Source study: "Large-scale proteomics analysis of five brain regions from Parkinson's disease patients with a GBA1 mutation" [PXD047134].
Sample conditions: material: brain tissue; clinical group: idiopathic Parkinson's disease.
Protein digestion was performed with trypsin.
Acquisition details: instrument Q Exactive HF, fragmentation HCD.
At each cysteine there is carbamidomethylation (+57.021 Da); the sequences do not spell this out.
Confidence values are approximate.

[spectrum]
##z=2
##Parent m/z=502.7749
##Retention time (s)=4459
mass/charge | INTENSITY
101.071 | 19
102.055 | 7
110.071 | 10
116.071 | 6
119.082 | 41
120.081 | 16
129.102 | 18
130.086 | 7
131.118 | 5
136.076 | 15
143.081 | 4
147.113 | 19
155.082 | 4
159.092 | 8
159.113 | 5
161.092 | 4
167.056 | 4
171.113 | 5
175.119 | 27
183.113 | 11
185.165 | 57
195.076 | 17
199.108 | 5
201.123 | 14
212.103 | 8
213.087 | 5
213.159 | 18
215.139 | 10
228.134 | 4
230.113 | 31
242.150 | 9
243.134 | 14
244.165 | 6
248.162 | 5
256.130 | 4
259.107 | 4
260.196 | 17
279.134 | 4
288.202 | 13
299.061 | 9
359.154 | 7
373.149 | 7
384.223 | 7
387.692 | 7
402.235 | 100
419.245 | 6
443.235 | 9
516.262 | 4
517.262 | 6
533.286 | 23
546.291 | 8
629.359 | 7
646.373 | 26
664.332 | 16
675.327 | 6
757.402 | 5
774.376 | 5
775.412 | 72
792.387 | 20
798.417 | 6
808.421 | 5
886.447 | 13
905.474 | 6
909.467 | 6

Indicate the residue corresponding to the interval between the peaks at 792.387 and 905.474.
Measured gap 113.087 versus residue mass 113.084: a match to leucine or isoleucine (L/I).

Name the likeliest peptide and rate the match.
* VLQFDPGTK, 99%

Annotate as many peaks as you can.
101.071 (immonium Q); 120.081 (immonium F); 129.102 (y1-H2O); 130.086 (y1-NH3); 147.113 (y1); 185.165 (a2); 213.159 (b2); 248.162 (y2); 256.130 (internal PGT); 384.223 (y4-H2O); 387.692 (y7-H2O(2+)); 402.235 (y4); 517.262 (y5); 664.332 (y6); 774.376 (y7-H2O); 792.387 (y7); 905.474 (y8)

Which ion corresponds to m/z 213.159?
The ion b2 gives the peak at m/z 213.159; it corresponds to the first 2 residues (VL), charge 1+.

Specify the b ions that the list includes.
b2.

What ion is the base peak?
m/z 402.235: y4, the last 4 residues (PGTK), charge 1+.

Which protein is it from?
Glutamate receptor ionotropic, NMDA 1 (GRIN1, Q05586), residues 194 to 202.